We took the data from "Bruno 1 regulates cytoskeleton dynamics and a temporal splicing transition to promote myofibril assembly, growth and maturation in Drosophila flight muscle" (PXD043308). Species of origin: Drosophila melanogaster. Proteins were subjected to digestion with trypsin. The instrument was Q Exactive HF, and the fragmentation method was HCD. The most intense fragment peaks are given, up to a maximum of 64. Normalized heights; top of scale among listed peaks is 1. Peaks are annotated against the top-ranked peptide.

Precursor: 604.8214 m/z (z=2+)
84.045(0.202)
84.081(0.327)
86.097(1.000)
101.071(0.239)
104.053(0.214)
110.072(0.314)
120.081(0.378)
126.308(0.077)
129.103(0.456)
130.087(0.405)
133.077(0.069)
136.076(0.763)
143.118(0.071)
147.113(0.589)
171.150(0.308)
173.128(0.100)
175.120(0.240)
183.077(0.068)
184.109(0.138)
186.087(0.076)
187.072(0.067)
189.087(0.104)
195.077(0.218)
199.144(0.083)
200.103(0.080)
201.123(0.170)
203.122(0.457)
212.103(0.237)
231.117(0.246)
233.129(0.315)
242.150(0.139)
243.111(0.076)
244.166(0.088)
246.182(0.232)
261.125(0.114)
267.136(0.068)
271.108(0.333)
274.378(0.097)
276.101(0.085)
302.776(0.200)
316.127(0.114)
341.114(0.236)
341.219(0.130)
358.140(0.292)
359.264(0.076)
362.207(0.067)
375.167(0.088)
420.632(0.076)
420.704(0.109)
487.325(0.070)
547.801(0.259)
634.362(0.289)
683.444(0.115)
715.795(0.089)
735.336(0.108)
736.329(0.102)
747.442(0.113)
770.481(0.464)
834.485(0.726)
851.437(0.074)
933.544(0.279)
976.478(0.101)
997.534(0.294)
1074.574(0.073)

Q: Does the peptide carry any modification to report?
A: Yes. To report: oxidation on M6.

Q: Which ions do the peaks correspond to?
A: 147.113: y1 +K; 246.182: y2 +V; 359.264: y3 +L; 487.325: y4 +Q; 634.362: y5 +M(ox); 747.442: y6 +L; 834.485: y7 +S; 997.534: y8 +Y; 547.801: y9 2+ +P; 212.103: b2 +NP; 375.167: b3 +Y; 129.103: y1-H2O; 130.087: y1-NH3; 683.444: y6-CH4SO; 770.481: y7-CH4SO; 933.544: y8-CH4SO; 195.077: b2-NH3; 358.140: b3-NH3; 184.109: a2; 173.128: int SL-CO; 201.123: int SL; 233.129: int PY-CO; 242.150: int QL; 261.125: int PY; 276.101: int M(ox)Q; 341.219: int QLV; 84.045: Q-NH3 immonium; 84.081: K-NH3 immonium; 86.097: L/I immonium; 101.071: Q immonium; 104.053: M immonium; 136.076: Y immonium

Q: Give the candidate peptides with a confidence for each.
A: NPYSLM(ox)QLVK [99%]

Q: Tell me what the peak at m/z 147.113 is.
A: The peak at m/z 147.113 is assigned to y1, which represents the last residue (K), charge 1+.

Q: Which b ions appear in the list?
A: b2 and b3.

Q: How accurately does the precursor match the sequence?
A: Compared with the calculated m/z (604.8208), the error amounts to +1.0 ppm.